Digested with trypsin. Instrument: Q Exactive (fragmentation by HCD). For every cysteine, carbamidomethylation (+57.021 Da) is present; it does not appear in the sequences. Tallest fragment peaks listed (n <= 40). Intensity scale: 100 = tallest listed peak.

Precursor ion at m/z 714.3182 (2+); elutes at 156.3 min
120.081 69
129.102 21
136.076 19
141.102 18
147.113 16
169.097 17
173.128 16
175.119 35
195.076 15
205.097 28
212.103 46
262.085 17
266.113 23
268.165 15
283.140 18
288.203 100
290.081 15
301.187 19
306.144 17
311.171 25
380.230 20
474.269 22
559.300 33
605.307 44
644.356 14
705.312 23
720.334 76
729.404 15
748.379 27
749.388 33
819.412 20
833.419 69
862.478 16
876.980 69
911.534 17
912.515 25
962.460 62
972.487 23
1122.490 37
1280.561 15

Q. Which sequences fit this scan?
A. FGTCELDMADLR
Confidence: near certain
Could also be: none in contention

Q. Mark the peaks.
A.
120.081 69 immonium F
129.102 21 none
136.076 19 none
141.102 18 none
147.113 16 none
169.097 17 none
173.128 16 none
175.119 35 y1
195.076 15 none
205.097 28 b2
212.103 46 none
262.085 17 int(TC)
266.113 23 none
268.165 15 none
283.140 18 none
288.203 100 y2
290.081 15 int(CE)
301.187 19 none
306.144 17 b3
311.171 25 none
380.230 20 none
474.269 22 y4
559.300 33 none
605.307 44 y5
644.356 14 none
705.312 23 precursor-H2O²⁺
720.334 76 y6
729.404 15 none
748.379 27 none
749.388 33 none
819.412 20 none
833.419 69 y7
862.478 16 none
876.980 69 none
911.534 17 none
912.515 25 none
962.460 62 y8
972.487 23 none
1122.490 37 y9
1280.561 15 y11

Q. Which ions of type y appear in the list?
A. y1, y2, y4, y5, y6, y7, y8, y9 and y11.